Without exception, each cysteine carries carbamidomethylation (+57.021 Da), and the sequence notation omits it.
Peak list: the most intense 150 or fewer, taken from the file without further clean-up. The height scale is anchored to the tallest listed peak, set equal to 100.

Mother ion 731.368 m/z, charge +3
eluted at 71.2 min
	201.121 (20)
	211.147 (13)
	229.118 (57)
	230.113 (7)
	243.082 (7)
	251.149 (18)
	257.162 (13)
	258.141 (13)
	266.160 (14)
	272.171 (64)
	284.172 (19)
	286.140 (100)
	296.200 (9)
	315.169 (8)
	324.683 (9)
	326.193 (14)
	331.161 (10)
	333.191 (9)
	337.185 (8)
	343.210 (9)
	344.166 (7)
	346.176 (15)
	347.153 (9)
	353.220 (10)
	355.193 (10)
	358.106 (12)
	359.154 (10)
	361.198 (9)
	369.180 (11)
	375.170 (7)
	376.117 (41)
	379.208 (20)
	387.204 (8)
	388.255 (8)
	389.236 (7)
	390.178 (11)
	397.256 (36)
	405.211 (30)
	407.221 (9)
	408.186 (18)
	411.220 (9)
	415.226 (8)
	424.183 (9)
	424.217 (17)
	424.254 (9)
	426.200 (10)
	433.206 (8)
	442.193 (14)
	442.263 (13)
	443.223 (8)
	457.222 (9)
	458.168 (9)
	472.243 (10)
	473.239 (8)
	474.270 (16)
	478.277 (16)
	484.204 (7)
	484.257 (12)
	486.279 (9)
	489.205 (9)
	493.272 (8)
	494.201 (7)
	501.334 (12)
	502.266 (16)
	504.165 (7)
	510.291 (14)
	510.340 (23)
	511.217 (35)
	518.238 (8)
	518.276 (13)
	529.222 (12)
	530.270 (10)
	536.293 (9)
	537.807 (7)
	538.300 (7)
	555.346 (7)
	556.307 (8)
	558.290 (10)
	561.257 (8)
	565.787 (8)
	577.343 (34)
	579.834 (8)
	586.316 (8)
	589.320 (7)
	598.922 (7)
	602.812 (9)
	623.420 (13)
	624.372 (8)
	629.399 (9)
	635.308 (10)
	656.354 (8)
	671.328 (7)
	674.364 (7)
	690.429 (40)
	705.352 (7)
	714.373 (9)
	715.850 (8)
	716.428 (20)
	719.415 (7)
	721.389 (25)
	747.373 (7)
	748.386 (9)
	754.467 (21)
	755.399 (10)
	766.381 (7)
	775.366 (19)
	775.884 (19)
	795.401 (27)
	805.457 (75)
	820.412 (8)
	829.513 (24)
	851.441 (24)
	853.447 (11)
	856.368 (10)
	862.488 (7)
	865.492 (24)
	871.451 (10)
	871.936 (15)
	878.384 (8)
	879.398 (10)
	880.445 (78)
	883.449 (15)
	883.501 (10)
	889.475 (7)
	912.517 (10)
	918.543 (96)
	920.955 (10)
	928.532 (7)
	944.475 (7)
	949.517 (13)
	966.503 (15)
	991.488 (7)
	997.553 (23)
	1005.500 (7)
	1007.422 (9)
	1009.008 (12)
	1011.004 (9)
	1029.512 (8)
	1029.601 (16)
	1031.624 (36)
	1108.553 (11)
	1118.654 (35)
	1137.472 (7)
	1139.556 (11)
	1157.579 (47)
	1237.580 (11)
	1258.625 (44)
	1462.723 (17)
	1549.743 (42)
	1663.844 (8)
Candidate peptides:
#1 DLGFPLSGFTCDQMLLLHK (almost certain)
Modifications: only the fixed ones; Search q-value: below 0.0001
Peak identities: 201.121 -> a2; 229.118 -> b2; 258.141 -> a3; 266.160 -> y2-18; 284.172 -> y2; 286.140 -> b3; 397.256 -> y3; 405.211 -> a4; 433.206 -> b4; 502.266 -> a5; 510.340 -> y4; 530.270 -> b5; 623.420 -> y5; 754.467 -> y6; 766.381 -> y13-18(2+); 775.366 -> y13(2+); 865.492 -> y7-17; 871.451 -> y15-18(2+); 871.936 -> y15-17(2+); 880.445 -> y15(2+); 997.553 -> y8; 1139.556 -> y9-18; 1157.579 -> y9; 1258.625 -> y10; 1462.723 -> y12; 1549.743 -> y13

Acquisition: The material is from Arabidopsis thaliana. Proteolysis was carried out with trypsin. What were the spectra measured on? maXis.